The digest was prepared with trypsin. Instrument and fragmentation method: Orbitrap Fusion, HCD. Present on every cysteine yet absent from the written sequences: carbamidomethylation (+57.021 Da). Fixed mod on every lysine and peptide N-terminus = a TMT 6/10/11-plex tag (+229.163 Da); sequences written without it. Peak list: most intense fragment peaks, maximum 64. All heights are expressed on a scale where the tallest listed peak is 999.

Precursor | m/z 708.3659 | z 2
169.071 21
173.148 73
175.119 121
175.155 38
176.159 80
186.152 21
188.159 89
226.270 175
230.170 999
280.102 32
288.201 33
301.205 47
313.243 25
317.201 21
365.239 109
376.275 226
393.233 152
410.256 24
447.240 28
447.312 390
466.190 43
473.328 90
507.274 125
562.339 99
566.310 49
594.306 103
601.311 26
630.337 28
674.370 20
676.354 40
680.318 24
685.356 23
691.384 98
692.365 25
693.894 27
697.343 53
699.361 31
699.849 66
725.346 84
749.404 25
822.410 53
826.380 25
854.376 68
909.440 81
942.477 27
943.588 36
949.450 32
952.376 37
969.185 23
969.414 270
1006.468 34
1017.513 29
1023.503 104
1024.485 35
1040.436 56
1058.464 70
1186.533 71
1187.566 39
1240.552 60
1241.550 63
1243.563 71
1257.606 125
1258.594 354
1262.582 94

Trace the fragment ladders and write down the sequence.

The uncharged mass of the precursor at m/z 708.3659 (2+) is 1414.717 Da.

y series read C-terminus first; origin at water plus a proton (19.018):
y1 376.275: +357.257 = K(+229.16)
y2 447.312: +71.037 = A
y3 562.339: +115.027 = D
y4 691.384: +129.045 = E
y5 822.410: +131.026 = M
y6 909.440: +87.030 = S
Delta mass, final y ion to intact peptide (MH+): 506.28 = a mass that would fit N + Y, after taking off the terminal +229.16

Reading from the N-terminal end, the b series starts at a proton (1.007):
b1 393.233: +392.226 = Y with the terminal +229.16
b2 507.274: +114.041 = N
b3 594.306: +87.032 = S
b4 725.346: +131.040 = M
b5 854.376: +129.030 = E
b6 969.414: +115.038 = D
b7 1040.436: +71.022 = A
Taking water and the last b ion from MH+ leaves 357.28 = K(+229.16)

Record: peptide YNSMEDAK, matched; mass 1414.717 Da, calculated.

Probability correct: 0.99
Labelled peaks:
ion	m/z
whole tag	230.170
a1	365.239
y1	376.275
b1	393.233
y2	447.312
b2	507.274
y3	562.339
a3	566.310
b3	594.306
y4	691.384
prec-H2O^2+	699.361
prec-NH3^2+	699.849
b4	725.346
y5	822.410
b5	854.376
y6	909.440
b6-NH3	952.376
b6	969.414
y7-NH3	1006.468
y7	1023.503
b7	1040.436